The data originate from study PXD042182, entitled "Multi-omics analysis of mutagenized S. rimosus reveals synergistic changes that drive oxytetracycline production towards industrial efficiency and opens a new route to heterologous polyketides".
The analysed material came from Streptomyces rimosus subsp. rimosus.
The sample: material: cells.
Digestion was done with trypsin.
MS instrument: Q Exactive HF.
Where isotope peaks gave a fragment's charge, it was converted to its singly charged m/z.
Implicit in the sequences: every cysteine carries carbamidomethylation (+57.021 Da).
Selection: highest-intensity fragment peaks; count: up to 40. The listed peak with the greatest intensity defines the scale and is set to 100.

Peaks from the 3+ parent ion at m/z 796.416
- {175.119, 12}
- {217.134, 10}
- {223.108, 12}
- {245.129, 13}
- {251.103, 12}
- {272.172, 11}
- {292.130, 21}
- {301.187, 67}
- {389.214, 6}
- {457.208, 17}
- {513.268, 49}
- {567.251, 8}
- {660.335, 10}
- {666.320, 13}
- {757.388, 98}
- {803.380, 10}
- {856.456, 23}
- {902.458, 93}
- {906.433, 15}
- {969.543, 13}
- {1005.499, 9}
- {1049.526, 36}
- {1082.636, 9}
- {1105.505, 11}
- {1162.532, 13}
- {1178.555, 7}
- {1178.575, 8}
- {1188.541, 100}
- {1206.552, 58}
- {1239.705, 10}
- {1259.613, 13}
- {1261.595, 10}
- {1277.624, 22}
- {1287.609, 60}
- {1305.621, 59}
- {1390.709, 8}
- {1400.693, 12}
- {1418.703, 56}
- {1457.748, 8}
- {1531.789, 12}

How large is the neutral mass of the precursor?
Using (m/z − 1.00728) × 3, the mass is 2386.226 Da.

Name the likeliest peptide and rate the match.
DSNHLVHTGSGTVLLVPFPDPGK, probability 99%

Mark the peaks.
1188.541 b12-H2O | 757.388 y7 | 301.187 y3 | 1287.609 b13-H2O | 1305.621 b13 | 1206.552 b12 | 1418.703 b14 | 513.268 y5 | 856.456 y8 | 1277.624 a13 | 457.208 int PFPD | 245.129 int PF | 666.320 b6 | 969.543 y9 | 1400.693 b14-H2O | 1531.789 b15 | 1105.505 b11 | 660.335 y6 | 803.380 b7 | 217.134 int PF-CO | 1390.709 a14 | 567.251 b5 | 1178.555 a12

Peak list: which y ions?
y3, y5, y6, y7, y8 and y9.